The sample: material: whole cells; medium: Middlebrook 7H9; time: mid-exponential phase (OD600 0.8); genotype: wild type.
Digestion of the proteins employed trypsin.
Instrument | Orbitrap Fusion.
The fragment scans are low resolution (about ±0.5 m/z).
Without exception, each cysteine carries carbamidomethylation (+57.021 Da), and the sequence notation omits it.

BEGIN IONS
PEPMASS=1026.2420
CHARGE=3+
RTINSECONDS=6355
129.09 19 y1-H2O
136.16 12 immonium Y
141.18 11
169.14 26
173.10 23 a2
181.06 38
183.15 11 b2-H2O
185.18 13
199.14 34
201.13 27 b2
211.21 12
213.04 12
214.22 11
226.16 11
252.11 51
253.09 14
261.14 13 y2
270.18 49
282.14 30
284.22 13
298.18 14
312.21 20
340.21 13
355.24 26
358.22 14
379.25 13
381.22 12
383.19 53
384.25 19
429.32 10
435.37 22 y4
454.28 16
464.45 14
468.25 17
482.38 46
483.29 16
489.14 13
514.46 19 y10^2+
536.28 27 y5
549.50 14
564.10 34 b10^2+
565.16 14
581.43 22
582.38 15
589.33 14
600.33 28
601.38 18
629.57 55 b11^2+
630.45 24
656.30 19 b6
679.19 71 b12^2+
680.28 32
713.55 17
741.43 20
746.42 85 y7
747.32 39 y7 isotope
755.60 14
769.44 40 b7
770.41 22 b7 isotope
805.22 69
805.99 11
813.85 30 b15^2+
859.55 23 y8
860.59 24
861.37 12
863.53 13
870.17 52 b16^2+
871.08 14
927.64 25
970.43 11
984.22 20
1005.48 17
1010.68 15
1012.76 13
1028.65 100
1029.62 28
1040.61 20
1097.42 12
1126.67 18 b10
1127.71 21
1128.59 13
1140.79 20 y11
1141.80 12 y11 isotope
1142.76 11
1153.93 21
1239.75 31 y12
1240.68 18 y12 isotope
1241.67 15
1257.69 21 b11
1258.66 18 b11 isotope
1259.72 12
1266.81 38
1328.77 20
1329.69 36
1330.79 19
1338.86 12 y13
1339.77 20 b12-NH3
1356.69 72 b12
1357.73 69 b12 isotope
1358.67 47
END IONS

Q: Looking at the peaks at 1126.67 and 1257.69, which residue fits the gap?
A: The spacing of 131.02 matches methionine (M), whose residue mass is 131.04.

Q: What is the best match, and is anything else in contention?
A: AELADRLPPYMVPTAIVVLPALPLTSSNK
Confidence in the match: confident
Could also be: none

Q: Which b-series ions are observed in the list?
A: b2, b6, b7, b10, b11, b12, b15 and b16.

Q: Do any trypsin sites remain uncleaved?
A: 1 found, after R6.

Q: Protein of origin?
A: Non-ribosomal peptide synthetase (mps1, Q3L892), residues 901 to 929 (not unique: other genes encoding it, 1).